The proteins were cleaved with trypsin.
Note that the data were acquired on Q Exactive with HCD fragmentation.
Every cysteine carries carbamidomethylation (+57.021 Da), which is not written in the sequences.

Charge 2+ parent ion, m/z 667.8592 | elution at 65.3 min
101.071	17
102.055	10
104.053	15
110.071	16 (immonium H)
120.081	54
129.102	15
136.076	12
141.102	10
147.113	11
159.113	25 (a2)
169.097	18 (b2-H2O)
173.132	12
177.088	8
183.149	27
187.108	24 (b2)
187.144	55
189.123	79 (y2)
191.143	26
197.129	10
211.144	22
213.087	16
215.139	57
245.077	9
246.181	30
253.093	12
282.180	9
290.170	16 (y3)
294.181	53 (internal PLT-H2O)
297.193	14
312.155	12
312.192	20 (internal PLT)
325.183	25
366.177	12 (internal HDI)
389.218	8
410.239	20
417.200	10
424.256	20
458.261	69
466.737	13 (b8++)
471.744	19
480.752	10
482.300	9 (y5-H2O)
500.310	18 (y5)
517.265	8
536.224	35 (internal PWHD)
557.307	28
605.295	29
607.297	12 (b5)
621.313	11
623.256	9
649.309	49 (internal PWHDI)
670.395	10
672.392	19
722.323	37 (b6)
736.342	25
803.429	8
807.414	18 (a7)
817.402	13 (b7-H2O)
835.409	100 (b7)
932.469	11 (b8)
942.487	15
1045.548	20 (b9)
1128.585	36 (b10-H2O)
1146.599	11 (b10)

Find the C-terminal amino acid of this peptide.
G (glycine).

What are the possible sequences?
VSPWHDIPLTLG [near certain, 99%]

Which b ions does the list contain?
b2, b5, b6, b7, b8, b9 and b10.

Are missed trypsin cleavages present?
None present.